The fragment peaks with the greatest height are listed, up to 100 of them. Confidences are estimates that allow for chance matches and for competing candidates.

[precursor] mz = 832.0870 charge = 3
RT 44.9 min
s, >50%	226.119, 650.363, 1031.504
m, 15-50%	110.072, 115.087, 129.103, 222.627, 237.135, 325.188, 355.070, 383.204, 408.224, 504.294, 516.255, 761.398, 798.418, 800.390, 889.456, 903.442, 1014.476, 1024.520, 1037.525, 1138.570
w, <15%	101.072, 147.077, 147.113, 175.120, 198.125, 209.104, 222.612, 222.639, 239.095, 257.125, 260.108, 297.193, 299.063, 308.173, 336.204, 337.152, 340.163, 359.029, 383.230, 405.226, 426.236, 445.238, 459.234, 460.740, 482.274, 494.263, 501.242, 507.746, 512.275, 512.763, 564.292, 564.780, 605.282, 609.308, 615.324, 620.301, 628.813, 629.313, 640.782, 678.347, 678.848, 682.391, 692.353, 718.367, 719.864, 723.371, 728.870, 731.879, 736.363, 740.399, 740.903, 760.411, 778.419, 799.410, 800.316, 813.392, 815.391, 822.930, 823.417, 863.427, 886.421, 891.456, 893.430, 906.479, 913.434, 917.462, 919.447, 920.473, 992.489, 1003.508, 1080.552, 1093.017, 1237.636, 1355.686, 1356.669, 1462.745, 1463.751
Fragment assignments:
101.072,Q immonium
110.072,H immonium
147.077,y1
198.125,PQ-CO internal
226.119,PQ internal
237.135,VH internal
257.125,QQ internal
260.108,MQ internal
308.173,AVH internal
325.188,PQV internal
336.204,VHV internal
340.163,b3
383.204,y3
405.226,PAVH internal
426.236,PQVT internal
482.274,y4
504.294,PAVHV internal
507.746,b9-NH3 2+
516.255,b9 2+
564.780,b10 2+
605.282,b5
620.301,b11-NH3 2+
628.813,b11 2+
629.313,b11 2+ iso1
650.363,y6
678.347,b12 2+
678.848,b12 2+ iso1
718.367,b6
719.864,b13-H2O 2+
723.371,y13-NH3 2+
728.870,b13 2+
731.879,y13 2+
761.398,y7-NH3
778.419,y7
815.391,b7-NH3
886.421,b8-NH3
889.456,y8-NH3
903.442,b8
906.479,y8
913.434,b16-H2O 2+
1003.508,a9
1014.476,b9-NH3
1031.504,b9
1037.525,y9
1138.570,y10
1237.636,y11
1355.686,b12
1462.745,y13
1463.751,y13 iso1
Candidate sequences: {"NPQQHLNAQPQVTMQQPAVHVQ isolated at M+1": "90%"}
Modified residues: none
Chemical formula: C106H169N35O33S
Calculated mass: 2492.2343 Da
Matched intensity: 65%
Bonds covered: 15 of 21
From protein: Polyadenylate-binding protein 1 (PABPC1, P11940)
Location: 519-540
Neutral mass: 2493.239 Da (M+1 peak)
Order not fixed by the main ion series: N1-Q3, Q4-H5, N7-A8, P17-A18, H20-V21

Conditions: The sample was sourced from Homo sapiens. Fragmentation by HCD.